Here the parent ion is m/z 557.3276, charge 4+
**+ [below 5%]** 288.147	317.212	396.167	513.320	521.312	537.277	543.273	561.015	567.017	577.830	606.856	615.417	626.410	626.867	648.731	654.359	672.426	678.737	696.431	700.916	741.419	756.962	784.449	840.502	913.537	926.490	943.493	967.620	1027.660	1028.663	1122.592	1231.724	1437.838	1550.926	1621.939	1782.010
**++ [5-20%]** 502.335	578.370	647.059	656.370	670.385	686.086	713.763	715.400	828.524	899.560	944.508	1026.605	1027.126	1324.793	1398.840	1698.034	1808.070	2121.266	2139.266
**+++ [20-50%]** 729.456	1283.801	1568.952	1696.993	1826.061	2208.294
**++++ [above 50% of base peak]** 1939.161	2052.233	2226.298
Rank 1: SSLLEKGLDGAKKAVGGLGKLGK - 99%
PTMs: none
Monoisotopic mass: 2225.3107 Da
Precursor mass error: -13.2 ppm
Cleavages seen: 19 of 22
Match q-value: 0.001
Protein match: Dermcidin (DCD, P81605)
Location: 63-85
Neutral mass: 2225.281 Da
Interpreted peaks: {"288.147": "b3", "317.212": "y3", "502.335": "y5", "578.370": "y12^2", "615.417": "y6", "647.059": "y20^3", "672.426": "y7", "713.763": "y22^3", "715.400": "b7", "729.456": "y8", "828.524": "y9", "840.502": "y18-17^2", "899.560": "y10", "913.537": "y19^2", "926.490": "b9-17", "943.493": "b9", "1026.605": "y21^2", "1027.660": "y11", "1028.663": "y11 M+1", "1283.801": "y14", "1398.840": "y15", "1550.926": "y17-18", "1568.952": "y17", "1696.993": "y18", "1782.010": "b19", "1808.070": "y19-18", "1826.061": "y19", "1939.161": "y20", "2052.233": "y21", "2121.266": "y22-18", "2139.266": "y22", "2226.298": "precursor"}

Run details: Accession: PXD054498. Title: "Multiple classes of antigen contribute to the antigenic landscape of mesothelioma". Sample from Homo sapiens. Conditions of this sample: material: pleural effusion cells; clinical group: epithelioid malignant pleural mesothelioma; extract: HLA class I peptides (W6/32 immunoprecipitation). The peptides went into the measurement without being digested by a protease. Mass spectrometer used: Bruker Daltonics timsTOF series.